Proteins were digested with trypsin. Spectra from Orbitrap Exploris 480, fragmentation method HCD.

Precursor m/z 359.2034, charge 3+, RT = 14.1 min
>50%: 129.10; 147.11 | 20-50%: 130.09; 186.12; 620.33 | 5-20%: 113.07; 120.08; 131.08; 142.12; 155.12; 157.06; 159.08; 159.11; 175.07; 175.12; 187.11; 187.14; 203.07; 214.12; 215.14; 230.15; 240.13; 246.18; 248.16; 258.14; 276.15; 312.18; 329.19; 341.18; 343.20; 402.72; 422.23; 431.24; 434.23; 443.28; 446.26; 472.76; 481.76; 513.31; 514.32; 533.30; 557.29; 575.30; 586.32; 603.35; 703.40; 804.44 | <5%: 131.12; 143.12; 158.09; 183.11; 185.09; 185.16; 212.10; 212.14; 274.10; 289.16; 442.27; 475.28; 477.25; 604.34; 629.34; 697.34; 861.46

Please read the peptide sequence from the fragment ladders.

In neutral form, the 3+ precursor at m/z 359.2034 has a mass of 1074.588 Da.

y ions in order from the C-terminus, measured from water plus a proton (19.018):
y1 147.11: +128.09 = K
y2 276.15: +129.04 = E
y4 446.26: +170.11 = possibly A + V, or G + L/I
y5 575.30: +129.04 = E
y6 703.40: +128.10 = K
y7 804.44: +101.04 = T
y8 861.46: +57.02 = G
Subtract the last y ion from the whole peptide (MH+): 214.14 = possibly L/I + T

So far the sequence reads {214.14}GTKE{170.11}EK, with masses in place of the unread parts.

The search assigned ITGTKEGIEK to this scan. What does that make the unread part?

Gap 214.14 -> IT (214.132)
Gap 170.11 -> GI (170.106)
Peptide mass: 1074.592 Da (calculated).

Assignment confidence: confident
Marked peaks: 147.11 (y1) | 129.10 (y1-H2O) | 130.09 (y1-NH3) | 343.20 (y6-H2O++) | 575.30 (y5) | 258.14 (y2-H2O) | 187.14 (a2) | 481.76 (y9++) | 431.24 (y8++) | 703.40 (y6) | 446.26 (y4) | 557.29 (y5-H2O) | 276.15 (y2) | 215.14 (b2) | 472.76 (y9-H2O++) | 422.23 (y8-H2O++) | 804.44 (y7) | 402.72 (y7++) | 861.46 (y8)
Looks chimeric with: SDAIGPR, charge 2, m/z 358.19; its peaks: 175.12 (y1) | 203.07 (b2) | 274.10 (b3) | 329.19 (y3) | 442.27 (y4) | 513.31 (y5)